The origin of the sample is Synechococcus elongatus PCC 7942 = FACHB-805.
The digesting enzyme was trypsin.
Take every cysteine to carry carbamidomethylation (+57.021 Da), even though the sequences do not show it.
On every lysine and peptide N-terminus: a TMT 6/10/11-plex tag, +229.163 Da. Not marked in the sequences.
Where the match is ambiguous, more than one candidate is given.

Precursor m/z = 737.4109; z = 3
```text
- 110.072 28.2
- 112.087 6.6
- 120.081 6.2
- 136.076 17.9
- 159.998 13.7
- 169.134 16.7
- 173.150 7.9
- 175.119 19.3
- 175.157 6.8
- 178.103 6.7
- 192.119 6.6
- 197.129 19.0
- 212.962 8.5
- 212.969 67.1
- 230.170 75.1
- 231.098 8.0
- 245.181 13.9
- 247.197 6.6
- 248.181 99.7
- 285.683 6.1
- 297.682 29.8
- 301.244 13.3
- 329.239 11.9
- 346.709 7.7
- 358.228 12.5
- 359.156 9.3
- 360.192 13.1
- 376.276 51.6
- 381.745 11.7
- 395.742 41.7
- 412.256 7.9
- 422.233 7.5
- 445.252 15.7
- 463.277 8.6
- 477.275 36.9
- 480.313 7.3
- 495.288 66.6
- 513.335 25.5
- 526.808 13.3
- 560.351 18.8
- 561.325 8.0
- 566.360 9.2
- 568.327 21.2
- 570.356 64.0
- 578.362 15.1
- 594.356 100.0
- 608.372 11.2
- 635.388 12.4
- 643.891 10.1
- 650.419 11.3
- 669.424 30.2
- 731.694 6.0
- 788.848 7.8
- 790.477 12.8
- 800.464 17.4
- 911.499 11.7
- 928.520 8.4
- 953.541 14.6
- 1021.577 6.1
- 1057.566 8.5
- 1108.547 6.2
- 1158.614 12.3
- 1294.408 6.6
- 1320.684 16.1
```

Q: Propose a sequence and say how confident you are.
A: QHVPVYVTEQMVGHK 99%

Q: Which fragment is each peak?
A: Imm-H = 110.072, Imm-Y = 136.076, internal-VP-CO = 169.134, internal-VP = 197.129, cleaved tag = 230.170, internal-TE = 231.098, y3(2+) = 285.683, b3(2+) = 297.682, b1 = 358.228, internal-TEQ = 359.156, internal-PVY = 360.192, y1 = 376.276, b5(2+) = 395.742, b6(2+) = 477.275, b2 = 495.288, y2 = 513.335, b7(2+) = 526.808, a3 = 566.360, b8-H2O(2+) = 568.327, y3 = 570.356, b3 = 594.356, y4 = 669.424, b5 = 790.477, y5 = 800.464, y6-NH3 = 911.499, y6 = 928.520, b6 = 953.541, y7 = 1057.566, y8 = 1158.614

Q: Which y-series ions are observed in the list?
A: y1, y2, y3, y4, y5, y6, y7 and y8.